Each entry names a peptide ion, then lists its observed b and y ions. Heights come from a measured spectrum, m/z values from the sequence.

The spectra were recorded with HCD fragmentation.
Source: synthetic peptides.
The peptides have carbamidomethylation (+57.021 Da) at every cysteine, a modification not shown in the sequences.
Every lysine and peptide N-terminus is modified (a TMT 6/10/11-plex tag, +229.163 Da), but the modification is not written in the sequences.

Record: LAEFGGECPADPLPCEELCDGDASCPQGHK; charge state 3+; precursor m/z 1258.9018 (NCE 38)
-----
- 343.254 [0.260] b1+
- 376.276 [0.670] y1+
- 398.237 [0.200] y5++
- 414.291 [0.250] b2+
- 478.253 [0.050] y6++
- 513.335 [0.370] y2+
- 543.334 [0.540] b3+
- 557.287 [0.070] y8++
- 570.356 [0.580] y3+
- 643.311 [0.040] y10++
- 690.402 [0.330] b4+
- 698.415 [0.080] y4+
- 747.424 [0.290] b5+
- 780.840 [0.050] y12++
- 795.467 [1.000] y5+
- 804.445 [0.270] b6+
- 837.382 [0.040] y13++
- 933.488 [0.800] b7+
- 955.498 [0.240] y6+
- 1042.530 [0.200] y7+
- 1093.519 [0.670] b8+
- 1094.967 [0.120] y17++
- 1113.567 [0.230] y8+
- 1261.608 [0.130] b10+
- 1285.616 [0.200] y10+
- 1376.635 [0.540] b11+
- 1400.643 [0.090] y11+
- 1560.673 [0.050] y12+
- 1586.772 [0.060] b13+
-----

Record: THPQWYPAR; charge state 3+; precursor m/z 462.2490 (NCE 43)
-----
- 172.108 [0.030] y3++
- 175.119 [0.590] y1+
- 234.642 [0.060] b2++
- 246.156 [0.060] y2+
- 331.218 [1.000] b1+
- 343.209 [0.560] y3+
- 347.198 [0.130] b4++
- 468.277 [0.790] b2+
- 506.272 [0.330] y4+
- 692.352 [0.380] y5+
- 820.410 [0.130] y6+
- 917.463 [0.040] y7+
-----

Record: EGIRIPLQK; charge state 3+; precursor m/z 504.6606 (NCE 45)
-----
- 309.213 [0.016] y3++
- 343.213 [0.677] b4++
- 357.739 [0.048] y4++
- 359.213 [0.371] b1+
- 376.276 [0.742] y1+
- 399.755 [0.032] b5++
- 416.234 [0.952] b2+
- 448.282 [0.048] b6++
- 492.332 [0.032] y6++
- 504.334 [0.903] y2+
- 504.824 [0.065] b7++
- 529.318 [0.709] b3+
- 568.853 [0.065] b8++
- 577.385 [0.194] y8++
- 617.418 [0.468] y3+
- 685.419 [0.097] b4+
- 714.471 [1.000] y4+
- 798.503 [0.032] b5+
- 827.555 [0.113] y5+
- 1008.640 [0.032] b7+
- 1136.699 [0.032] b8+
-----

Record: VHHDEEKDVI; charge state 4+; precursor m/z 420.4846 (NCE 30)
-----
- 132.102 [0.090] y1+
- 302.182 [0.040] b3++
- 326.161 [0.010] b6+++
- 329.239 [0.020] b1+
- 359.695 [0.110] b4++
- 424.217 [0.040] b5++
- 445.247 [0.080] b7+++
- 466.298 [0.110] b2+
- 483.589 [1.000] b8+++
- 488.738 [0.030] b6++
- 516.612 [0.110] b9+++
- 603.356 [0.010] b3+
-----

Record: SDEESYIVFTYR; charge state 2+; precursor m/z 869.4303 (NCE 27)
-----
- 175.119 [0.600] y1+
- 317.202 [0.230] b1+
- 338.182 [0.070] y2+
- 432.229 [1.000] b2+
- 439.230 [0.110] y3+
- 561.272 [0.330] b3+
- 586.298 [0.150] y4+
- 685.367 [0.150] y5+
- 690.314 [0.320] b4+
- 777.346 [0.200] b5+
- 798.451 [0.080] y6+
- 940.410 [0.380] b6+
- 1048.546 [0.240] y8+
- 1053.494 [0.390] b7+
- 1152.562 [0.340] b8+
- 1177.589 [0.180] y9+
- 1299.631 [0.100] b9+
- 1306.631 [0.310] y10+
- 1400.678 [0.050] b10+
- 1421.658 [0.080] y11+
-----

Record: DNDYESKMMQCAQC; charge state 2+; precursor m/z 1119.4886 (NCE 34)
-----
- 179.048 [0.190] y1+
- 307.107 [0.070] y2+
- 345.197 [0.450] b1+
- 378.144 [0.020] y3+
- 459.240 [0.130] b2+
- 574.267 [1.000] b3+
- 655.835 [0.310] b7++
- 721.355 [0.440] b8++
- 737.330 [0.130] b4+
- 786.876 [0.350] b9++
- 850.905 [0.530] b10++
- 866.373 [0.300] b5+
- 930.920 [0.460] b11++
- 953.405 [0.100] b6+
- 966.439 [0.360] b12++
- 1030.468 [0.330] b13++
- 1285.572 [0.060] y8+
- 1310.663 [0.110] b7+
- 1372.604 [0.120] y9+
- 1441.703 [0.090] b8+
- 1501.647 [0.030] y10+
- 1572.744 [0.040] b9+
- 1664.710 [0.060] y11+
-----

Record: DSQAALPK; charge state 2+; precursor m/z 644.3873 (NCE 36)
-----
- 345.197 [0.240] b1+
- 376.276 [0.150] y1+
- 432.229 [0.110] b2+
- 473.328 [1.000] y2+
- 560.288 [0.180] b3+
- 586.413 [0.160] y3+
- 631.325 [0.240] b4+
- 657.450 [0.130] y4+
- 702.362 [0.650] b5+
- 728.487 [0.100] y5+
- 815.446 [0.610] b6+
- 856.545 [0.020] y6+
- 943.577 [0.140] y7+
-----

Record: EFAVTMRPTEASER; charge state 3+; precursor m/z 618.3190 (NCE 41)
-----
- 175.119 [1.000] y1+
- 304.162 [0.060] y2+
- 359.213 [0.360] b1+
- 391.194 [0.060] y3+
- 395.190 [0.030] y7++
- 462.231 [0.290] y4+
- 473.241 [0.040] y8++
- 506.281 [0.340] b2+
- 532.792 [0.150] b7++
- 577.318 [0.880] b3+
- 589.285 [0.030] y10++
- 591.273 [0.100] y5+
- 674.338 [0.090] y12++
- 676.387 [0.480] b4+
- 692.321 [0.190] y6+
- 696.363 [0.220] b10++
- 731.882 [0.050] b11++
- 747.872 [0.110] y13++
- 775.398 [0.090] b12++
- 777.434 [0.270] b5+
- 789.374 [0.820] y7+
- 839.919 [0.120] b13++
- 908.475 [0.070] b6+
- 1494.737 [0.040] y13+
-----

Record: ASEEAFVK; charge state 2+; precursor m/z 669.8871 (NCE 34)
-----
- 301.207 [0.550] b1+
- 376.276 [1.000] y1+
- 388.239 [0.220] b2+
- 475.344 [0.390] y2+
- 517.282 [0.400] b3+
- 622.413 [0.380] y3+
- 646.325 [0.580] b4+
- 693.450 [0.400] y4+
- 717.362 [0.540] b5+
- 822.492 [0.200] y5+
- 864.430 [0.480] b6+
- 951.535 [0.090] y6+
- 963.498 [0.280] b7+
- 1038.567 [0.240] y7+
-----

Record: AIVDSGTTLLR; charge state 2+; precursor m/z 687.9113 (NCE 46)
-----
- 175.119 [1.000] y1+
- 288.203 [0.140] y2+
- 301.207 [0.990] b1+
- 401.287 [0.090] y3+
- 414.291 [0.610] b2+
- 502.335 [0.060] y4+
- 513.360 [0.300] b3+
- 603.382 [0.020] y5+
- 628.387 [0.570] b4+
- 660.404 [0.050] y6+
- 715.419 [0.140] b5+
- 747.436 [0.460] y7+
- 772.440 [0.220] b6+
- 862.463 [0.050] y8+
- 873.488 [0.100] b7+
- 961.531 [0.050] y9+
- 974.536 [0.040] b8+
- 1074.615 [0.030] y10+
-----

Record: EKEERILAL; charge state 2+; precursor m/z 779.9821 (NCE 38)
-----
- 132.102 [0.051] y1+
- 203.139 [0.103] y2+
- 359.213 [0.205] b1+
- 487.782 [0.128] b4++
- 565.832 [0.872] b5++
- 585.408 [0.385] y5+
- 600.879 [0.385] y8++
- 622.374 [0.256] b6++
- 678.916 [0.564] b7++
- 714.451 [1.000] y6+
- 716.471 [0.103] b2+
- 843.493 [0.051] y7+
- 845.513 [0.308] b3+
- 974.556 [0.128] b4+
- 1200.751 [0.077] y8+
-----

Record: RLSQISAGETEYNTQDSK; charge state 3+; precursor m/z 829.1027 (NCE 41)
-----
- 193.639 [0.030] b1++
- 293.697 [0.020] b3++
- 357.727 [0.170] b4++
- 376.276 [0.470] y1+
- 386.271 [0.140] b1+
- 414.269 [0.110] b5++
- 457.785 [0.280] b6++
- 463.308 [1.000] y2+
- 493.303 [0.140] b7++
- 521.814 [0.270] b8++
- 578.335 [0.560] y3+
- 586.335 [0.490] b9++
- 636.859 [0.170] b10++
- 701.380 [0.200] b11++
- 706.393 [0.230] y4+
- 714.446 [0.210] b4+
- 782.912 [0.020] b12++
- 807.441 [0.220] y5+
- 827.530 [0.060] b5+
- 839.934 [0.020] b13++
- 914.562 [0.080] b6+
- 921.484 [0.130] y6+
- 985.599 [0.040] b7+
- 1042.621 [0.090] b8+
- 1084.547 [0.060] y7+
- 1171.663 [0.140] b9+
- 1272.711 [0.050] b10+
- 1401.754 [0.110] b11+
-----

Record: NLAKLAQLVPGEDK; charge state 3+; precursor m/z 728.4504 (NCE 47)
-----
- 344.213 [0.580] b1+
- 376.276 [1.000] y1+
- 387.713 [0.050] y5++
- 443.300 [0.670] b4++
- 457.297 [0.420] b2+
- 491.303 [0.200] y2+
- 499.842 [0.610] b5++
- 528.334 [0.370] b3+
- 535.360 [0.860] b6++
- 599.390 [0.940] b7++
- 620.345 [0.090] y3+
- 655.932 [0.060] b8++
- 677.367 [0.280] y4+
- 774.419 [0.690] y5+
- 873.488 [0.060] y6+
- 885.592 [0.150] b4+
- 998.676 [0.080] b5+
- 1069.713 [0.070] b6+
- 1197.772 [0.030] b7+
-----

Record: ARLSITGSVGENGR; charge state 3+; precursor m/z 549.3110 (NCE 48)
-----
- 175.119 [1.000] y1+
- 229.158 [0.558] b2++
- 232.140 [0.242] y2+
- 285.700 [0.084] b3++
- 301.207 [0.284] b1+
- 329.216 [0.295] b4++
- 346.183 [0.631] y3+
- 385.758 [0.032] b5++
- 436.282 [0.116] b6++
- 457.308 [0.116] b2+
- 464.793 [0.253] b7++
- 475.226 [0.137] y4+
- 508.309 [0.558] b8++
- 532.247 [0.989] y5+
- 557.843 [0.074] b9++
- 586.353 [0.211] b10++
- 631.316 [0.221] y6+
- 650.875 [0.042] b11++
- 657.424 [0.095] b4+
- 718.348 [0.137] y7+
- 775.369 [0.442] y8+
- 876.417 [0.316] y9+
- 928.578 [0.053] b7+
- 989.501 [0.053] y10+
- 1015.610 [0.116] b8+
- 1076.533 [0.084] y11+
-----